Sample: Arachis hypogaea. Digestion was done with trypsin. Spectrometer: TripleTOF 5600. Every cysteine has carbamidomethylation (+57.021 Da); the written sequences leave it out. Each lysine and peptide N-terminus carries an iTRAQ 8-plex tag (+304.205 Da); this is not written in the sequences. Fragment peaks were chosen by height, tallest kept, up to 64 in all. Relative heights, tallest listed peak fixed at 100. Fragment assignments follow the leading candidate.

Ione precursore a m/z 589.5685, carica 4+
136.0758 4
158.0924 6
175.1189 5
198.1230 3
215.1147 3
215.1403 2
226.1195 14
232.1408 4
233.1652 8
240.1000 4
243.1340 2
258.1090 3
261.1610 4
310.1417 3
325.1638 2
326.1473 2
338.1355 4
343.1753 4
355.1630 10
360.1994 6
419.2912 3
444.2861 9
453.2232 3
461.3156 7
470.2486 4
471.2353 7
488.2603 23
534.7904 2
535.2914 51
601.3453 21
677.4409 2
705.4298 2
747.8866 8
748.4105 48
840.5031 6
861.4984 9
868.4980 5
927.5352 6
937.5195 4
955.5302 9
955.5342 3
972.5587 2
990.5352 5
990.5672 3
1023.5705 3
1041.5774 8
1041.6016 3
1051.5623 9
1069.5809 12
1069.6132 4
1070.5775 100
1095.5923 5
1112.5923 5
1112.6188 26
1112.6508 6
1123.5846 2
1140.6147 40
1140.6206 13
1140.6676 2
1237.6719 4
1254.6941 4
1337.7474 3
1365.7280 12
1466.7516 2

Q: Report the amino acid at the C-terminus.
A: Arginine, symbol R.

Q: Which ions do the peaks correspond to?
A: 136.0758 immonium Y, 158.0924 y1-NH3, 175.1189 y1, 198.1230 int(PQ-CO), 215.1147 y2-NH3, 215.1403 int(EI-CO), 226.1195 int(PQ), 232.1408 y2, 233.1652 int(IF-CO), 240.1000 int(QE-H2O), 243.1340 int(EI), 258.1090 int(QE), 261.1610 int(IF), 343.1753 y3-NH3, 355.1630 int(PQE), 360.1994 y3, 461.3156 b1, 470.2486 y4-H2O, 471.2353 y4-NH3, 488.2603 y4, 535.2914 b6(2+), 601.3453 y5, 677.4409 a3, 705.4298 b3, 747.8866 b10(2+), 748.4105 y6, 840.5031 a4, 861.4984 y7, 868.4980 b4, 927.5352 a5, 937.5195 b5-H2O, 955.5302 b5, 990.5352 y8, 1041.5774 a6, 1051.5623 b6-H2O, 1069.5809 b6, 1112.6188 a7, 1123.5846 b7-NH3, 1140.6147 b7, 1237.6719 b8, 1365.7280 b9

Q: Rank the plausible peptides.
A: {"RPFYSNAPQEIFIQQGR": 0.99}

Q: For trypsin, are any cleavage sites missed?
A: No.

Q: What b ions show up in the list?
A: b1, b3, b4, b5, b6, b7, b8, b9 and b10.

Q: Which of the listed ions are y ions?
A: y1, y2, y3, y4, y5, y6, y7 and y8.